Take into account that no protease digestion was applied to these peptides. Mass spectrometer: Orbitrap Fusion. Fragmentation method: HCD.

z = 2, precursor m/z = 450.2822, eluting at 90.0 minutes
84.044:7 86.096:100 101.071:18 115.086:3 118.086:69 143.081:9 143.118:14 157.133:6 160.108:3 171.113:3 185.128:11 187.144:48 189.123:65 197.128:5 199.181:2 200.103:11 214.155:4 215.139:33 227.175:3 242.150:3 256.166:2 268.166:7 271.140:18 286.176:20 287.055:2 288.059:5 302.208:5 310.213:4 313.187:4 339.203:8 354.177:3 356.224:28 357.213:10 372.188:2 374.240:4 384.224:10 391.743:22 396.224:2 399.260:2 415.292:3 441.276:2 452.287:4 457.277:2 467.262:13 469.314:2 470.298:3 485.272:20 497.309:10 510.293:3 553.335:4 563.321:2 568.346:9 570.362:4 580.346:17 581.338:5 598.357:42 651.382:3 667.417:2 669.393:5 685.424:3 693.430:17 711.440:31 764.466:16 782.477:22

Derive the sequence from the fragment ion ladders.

The precursor ion at m/z 450.2822 carries charge 2+, so its neutral mass is 898.550 Da.

The y series is read from the C-terminus and starts from water plus a proton (19.018):
y1 118.086: +99.068 = V
y2 189.123: +71.037 = A
y3 302.208: +113.085 = L/I
y4 415.292: +113.084 = L/I
y 685.424: +270.132 = a gap (could be N + R, in either order)
Step from the last y ion to MH+: 214.13 = a gap (could be L/I + T, in either order)

b ions read from the N-terminal end; the starting point is a proton (1.007):
b2 215.139: +214.132 = a gap (could be L/I + T, in either order)
b3 286.176: +71.037 = A
b4 357.213: +71.037 = A
b5 485.272: +128.059 = Q
b6 598.357: +113.085 = L/I
b7 711.440: +113.083 = L/I
b8 782.477: +71.037 = A
Step from the last b ion to MH+ less water: 99.07 = V

Sequence with mass gaps: <214.132>AAQLLAV. L is written for L/I.

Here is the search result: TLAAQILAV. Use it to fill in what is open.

214.132 = TL (calculated 214.132)
Peptide mass: 898.549 Da (calculated).

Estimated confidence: 99%
Assigned peaks: y1 (118.086), y2 (189.123), y3 (302.208), y4 (415.292), y7 (685.424), b2 (215.139), b3 (286.176), b4 (357.213), b5 (485.272), b6 (598.357), b7 (711.440), b8 (782.477), y2-H2O (171.113), b2-H2O (197.128), b3-H2O (268.166), b4-H2O (339.203), b5-H2O (467.262), b6-H2O (580.346), b7-H2O (693.430), b8-H2O (764.466), a2 (187.144), a5 (457.277), a6 (570.362), precursor-H2O++ (441.276), int(AA-CO) (115.086), int(AA) (143.081), int(LA-CO) (157.133), int(LA) (185.128), int(IL-CO) (199.181), int(AQ) (200.103), int(QI-CO) (214.155), int(IL) (227.175), int(QI) (242.150), int(LAA) (256.166), int(AAQ) (271.140), int(AQI) (313.187), int(LAAQ) (384.224), Imm-Q-NH3 (84.044), Imm-L/I (86.096), Imm-Q (101.071)